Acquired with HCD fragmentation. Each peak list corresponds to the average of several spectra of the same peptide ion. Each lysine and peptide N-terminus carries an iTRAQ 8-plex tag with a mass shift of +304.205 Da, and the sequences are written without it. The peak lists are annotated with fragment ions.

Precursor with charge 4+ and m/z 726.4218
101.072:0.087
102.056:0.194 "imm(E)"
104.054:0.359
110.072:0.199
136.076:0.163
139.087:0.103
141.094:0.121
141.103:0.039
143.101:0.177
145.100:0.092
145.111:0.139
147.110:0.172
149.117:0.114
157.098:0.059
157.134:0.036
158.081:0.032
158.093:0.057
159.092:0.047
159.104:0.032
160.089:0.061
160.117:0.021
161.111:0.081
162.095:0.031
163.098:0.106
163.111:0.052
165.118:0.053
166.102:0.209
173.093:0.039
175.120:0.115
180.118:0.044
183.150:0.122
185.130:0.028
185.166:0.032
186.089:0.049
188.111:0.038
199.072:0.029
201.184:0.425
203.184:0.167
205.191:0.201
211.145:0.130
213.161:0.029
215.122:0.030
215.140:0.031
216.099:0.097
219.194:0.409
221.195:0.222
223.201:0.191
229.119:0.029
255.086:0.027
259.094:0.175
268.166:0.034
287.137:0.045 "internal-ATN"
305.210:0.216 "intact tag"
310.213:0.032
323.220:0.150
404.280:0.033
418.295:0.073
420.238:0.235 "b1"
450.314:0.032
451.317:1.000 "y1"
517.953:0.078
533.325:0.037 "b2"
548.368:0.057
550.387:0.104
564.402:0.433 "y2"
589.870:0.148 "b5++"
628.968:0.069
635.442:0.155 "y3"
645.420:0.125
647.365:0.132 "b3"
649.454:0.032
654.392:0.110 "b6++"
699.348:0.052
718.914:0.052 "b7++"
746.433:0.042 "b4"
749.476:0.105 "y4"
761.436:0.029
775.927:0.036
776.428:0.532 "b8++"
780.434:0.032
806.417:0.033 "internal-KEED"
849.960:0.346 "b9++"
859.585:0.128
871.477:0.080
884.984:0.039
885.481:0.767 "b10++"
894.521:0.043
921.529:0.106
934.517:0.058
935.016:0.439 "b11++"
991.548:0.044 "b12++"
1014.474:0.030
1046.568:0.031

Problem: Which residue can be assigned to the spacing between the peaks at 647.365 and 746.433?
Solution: The spacing of 99.068 matches valine (V), whose residue mass is 99.068.

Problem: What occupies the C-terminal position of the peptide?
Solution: Lysine [K].

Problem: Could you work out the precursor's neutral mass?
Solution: 2901.658 Da, calculated as (m/z − 1.00728) × 4.

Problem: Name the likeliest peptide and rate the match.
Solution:
* DLNVKEEDFAVLATNALK, 0.99

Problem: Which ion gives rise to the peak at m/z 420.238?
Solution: That peak, m/z 420.238, is b1: the first residue (D), charge 1+.

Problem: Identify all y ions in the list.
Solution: y1, y2, y3 and y4.